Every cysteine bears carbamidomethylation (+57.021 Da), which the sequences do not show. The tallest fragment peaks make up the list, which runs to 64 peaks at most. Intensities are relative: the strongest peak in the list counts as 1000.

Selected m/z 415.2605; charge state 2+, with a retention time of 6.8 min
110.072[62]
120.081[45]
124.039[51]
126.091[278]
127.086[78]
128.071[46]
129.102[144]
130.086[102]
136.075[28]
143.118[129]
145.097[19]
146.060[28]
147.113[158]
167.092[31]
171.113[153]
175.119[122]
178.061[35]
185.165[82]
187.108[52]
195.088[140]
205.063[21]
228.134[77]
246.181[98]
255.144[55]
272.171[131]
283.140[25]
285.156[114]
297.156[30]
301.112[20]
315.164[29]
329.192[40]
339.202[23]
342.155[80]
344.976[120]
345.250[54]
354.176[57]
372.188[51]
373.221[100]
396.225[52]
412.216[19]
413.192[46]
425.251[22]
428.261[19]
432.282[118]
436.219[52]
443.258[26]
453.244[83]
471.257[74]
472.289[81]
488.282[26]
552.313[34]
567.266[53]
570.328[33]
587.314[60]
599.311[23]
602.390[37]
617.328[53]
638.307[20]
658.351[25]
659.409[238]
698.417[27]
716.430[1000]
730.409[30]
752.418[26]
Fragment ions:
716.430 → y(7)
126.091 → Imm-K(ac)-NH3
659.409 → y(6)
147.113 → y(1)
171.113 → b(2)
129.102 → y(1)-H2O
143.118 → a(2)
432.282 → y(4)
285.156 → int. GGK[Acetyl]
130.086 → y(1)-NH3
246.181 → y(2)
228.134 → b(3)
345.250 → y(3)
187.108 → int. SV
372.188 → int. GGK[Acetyl]S
602.390 → y(5)
297.156 → int. GK[Acetyl]S-H2O
315.164 → int. GK[Acetyl]S
698.417 → y(7)-H2O
Match: LGGK[Acetyl]SVVK
Reliability: very high, 99%
Alternative assignments: none in contention
Mods: acetylation on K4 | Precursor mass error: -0.5 ppm | Explained intensity: 56% | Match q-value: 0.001 | Source protein: Succinate--CoA ligase [ADP-forming] subunit beta 1 (sucC1, Q9KY56) | Location: 38-45 | Protein's organism: Streptomyces coelicolor | Order not shown by the fragments: none

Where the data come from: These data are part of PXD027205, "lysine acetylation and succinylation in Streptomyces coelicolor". The sample derives from Streptomyces coelicolor. Conditions of this sample: strain: M145; material: mycelium cells; medium: TSB with 50 mM glucose; time: log phase, 2 days. Protein digestion was performed with trypsin. Instrument: Q Exactive HF-X, HCD.